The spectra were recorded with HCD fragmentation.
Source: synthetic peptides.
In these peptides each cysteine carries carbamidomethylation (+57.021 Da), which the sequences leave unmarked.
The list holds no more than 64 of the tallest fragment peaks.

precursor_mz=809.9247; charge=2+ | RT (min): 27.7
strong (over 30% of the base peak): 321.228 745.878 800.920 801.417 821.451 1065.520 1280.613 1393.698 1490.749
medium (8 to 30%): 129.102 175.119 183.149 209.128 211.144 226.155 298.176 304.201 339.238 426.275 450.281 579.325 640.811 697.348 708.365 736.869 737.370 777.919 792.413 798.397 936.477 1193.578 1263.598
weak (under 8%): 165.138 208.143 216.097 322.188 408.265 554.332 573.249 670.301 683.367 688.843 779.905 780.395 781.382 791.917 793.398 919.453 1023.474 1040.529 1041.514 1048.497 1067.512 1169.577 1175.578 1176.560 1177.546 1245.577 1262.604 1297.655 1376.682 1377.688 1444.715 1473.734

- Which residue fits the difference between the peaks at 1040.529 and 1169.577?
  The gap comes to 129.048. The residue that fits is glutamate (E), residue mass 129.043.

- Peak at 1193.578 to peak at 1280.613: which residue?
  A gap of 87.035 fits serine (S), residue mass 87.032.

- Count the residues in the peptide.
  Number of residues: 13.

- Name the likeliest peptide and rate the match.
  * KPLSQEDLEEKFR	confident

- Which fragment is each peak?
  801.417 is parent-NH3^2 | 1280.613 is y10 | 745.878 is y12^2 | 800.920 is parent-H2O^2 | 1490.749 is y12 | 321.228 is b3-H2O | 821.451 is y6 | 1393.698 is y11 | 1065.520 is y8 | 1193.578 is y9 | 936.477 is y7 | 183.149 is int. PL-CO | 226.155 is b2 | 339.238 is b3 | 450.281 is y3 | 579.325 is y4 | 640.811 is y10^2 | 175.119 is y1 | 211.144 is int. PL | 697.348 is y11^2 | 737.370 is y12-NH3^2 | 736.869 is y12-H2O^2 | 708.365 is y5 | 798.397 is b7 | 298.176 is int. PLS | 426.275 is b4 | 209.128 is b2-NH3 | 1263.598 is y10-NH3 | 1176.560 is y9-NH3 | 670.301 is int. PLSQED | 322.188 is y2 | 683.367 is b6 | 554.332 is b5 | 208.143 is b2-H2O | 1169.577 is b10 | 1040.529 is b9 | 1262.604 is y10-H2O | 780.395 is b7-H2O | 216.097 is int. SQ | 1377.688 is y11-NH3 isotope | 1376.682 is y11-NH3 | 1297.655 is b11 | 919.453 is y7-NH3 | 1473.734 is y12-NH3 | 1444.715 is b12 | 1175.578 is y9-H2O | 408.265 is b4-H2O | 688.843 is y11-NH3^2 | 1048.497 is y8-NH3 | 781.382 is b7-NH3